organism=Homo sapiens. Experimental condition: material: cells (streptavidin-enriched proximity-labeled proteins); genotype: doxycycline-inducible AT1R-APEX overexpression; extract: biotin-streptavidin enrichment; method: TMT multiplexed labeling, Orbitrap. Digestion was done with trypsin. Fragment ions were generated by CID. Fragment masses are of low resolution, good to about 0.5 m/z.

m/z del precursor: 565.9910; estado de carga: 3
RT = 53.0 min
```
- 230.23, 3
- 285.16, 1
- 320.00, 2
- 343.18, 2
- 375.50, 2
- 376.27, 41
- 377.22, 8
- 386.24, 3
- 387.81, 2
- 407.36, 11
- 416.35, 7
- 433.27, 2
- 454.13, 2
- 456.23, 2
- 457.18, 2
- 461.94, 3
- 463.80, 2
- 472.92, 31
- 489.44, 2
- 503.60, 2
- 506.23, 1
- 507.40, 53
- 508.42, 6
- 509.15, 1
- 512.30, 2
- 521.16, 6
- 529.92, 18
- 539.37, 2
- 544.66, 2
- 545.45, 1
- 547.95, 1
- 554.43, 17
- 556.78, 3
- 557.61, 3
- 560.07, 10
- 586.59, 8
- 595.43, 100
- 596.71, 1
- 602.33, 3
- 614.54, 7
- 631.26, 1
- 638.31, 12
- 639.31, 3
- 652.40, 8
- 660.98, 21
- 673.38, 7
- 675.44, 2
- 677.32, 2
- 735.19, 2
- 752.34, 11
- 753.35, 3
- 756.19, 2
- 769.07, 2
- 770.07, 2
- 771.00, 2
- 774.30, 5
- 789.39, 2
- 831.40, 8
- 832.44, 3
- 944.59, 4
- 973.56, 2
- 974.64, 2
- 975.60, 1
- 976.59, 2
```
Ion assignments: 376.27 y1, 377.22 y1+i, 387.81 b6^2, 407.36 b7-H2O^2, 461.94 y6^2, 463.80 b8-H2O^2, 472.92 b8^2, 507.40 y2, 508.42 y2+i, 512.30 y7^2, 529.92 b9^2, 560.07 parent-H2O^3, 595.43 b10^2, 602.33 b4, 638.31 y3, 639.31 y3+i, 660.98 b11^2, 673.38 b5, 752.34 y4, 753.35 y4+i, 774.30 b6, 831.40 b7, 832.44 b7+i, 944.59 b8
Peptide call: (+229.16)-SVSVATGLNMMK(+229.16) (prob. 99%)
Mods: a TMT 6/10/11-plex tag on the N-terminus and a TMT 6/10/11-plex tag on K12
Explained intensity: 75%
Bonds covered: 8 of 11
Taxon: Homo sapiens
Measured neutral mass: 1694.951 Da